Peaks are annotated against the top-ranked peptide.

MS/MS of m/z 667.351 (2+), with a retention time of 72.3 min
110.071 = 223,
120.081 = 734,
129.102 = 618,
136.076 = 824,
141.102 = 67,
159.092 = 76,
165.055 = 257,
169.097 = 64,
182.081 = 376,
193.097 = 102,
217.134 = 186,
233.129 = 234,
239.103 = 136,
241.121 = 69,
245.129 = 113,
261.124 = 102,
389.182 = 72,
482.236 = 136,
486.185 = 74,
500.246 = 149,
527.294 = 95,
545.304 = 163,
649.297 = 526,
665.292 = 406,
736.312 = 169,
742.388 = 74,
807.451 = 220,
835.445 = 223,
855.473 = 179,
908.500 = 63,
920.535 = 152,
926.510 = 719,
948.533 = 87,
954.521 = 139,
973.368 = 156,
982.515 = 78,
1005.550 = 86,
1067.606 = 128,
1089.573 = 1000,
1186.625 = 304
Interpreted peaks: 182.081 = y1 +Y; 239.103 = y2 +G; 742.388 = y6; 855.473 = y7 +L; 926.510 = y8 +A; 1089.573 = y9 +Y; 1186.625 = y10 +P; 245.129 = b2 +FP; 982.515 = b8; 217.134 = a2; 954.521 = a8; 233.129 = int. PY-CO; 261.124 = int. PY; 120.081 = immonium F; 136.076 = immonium Y
Candidates, best first:
  FPYALRAYLGY 0.99
Elemental formula: C67H92N14O15
Theoretical neutral mass: 1332.6867 Da
Backbone bonds with an ion: 8 of 10
Source protein: CCAAT/enhancer-binding protein beta (CEBPB, P17676)
Residues: 203-213
Protein's organism: Homo sapiens
Observed mass: 1332.687 Da

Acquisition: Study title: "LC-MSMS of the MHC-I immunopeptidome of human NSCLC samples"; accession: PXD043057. The sample derives from Homo sapiens. Conditions of this sample: material: lung tumor tissue; clinical group: non-small cell lung carcinoma; extract: MHC class I immunoprecipitation (W6/32), eluted peptides. No protease was used to prepare these peptides. Acquisition instrument: orbitrap.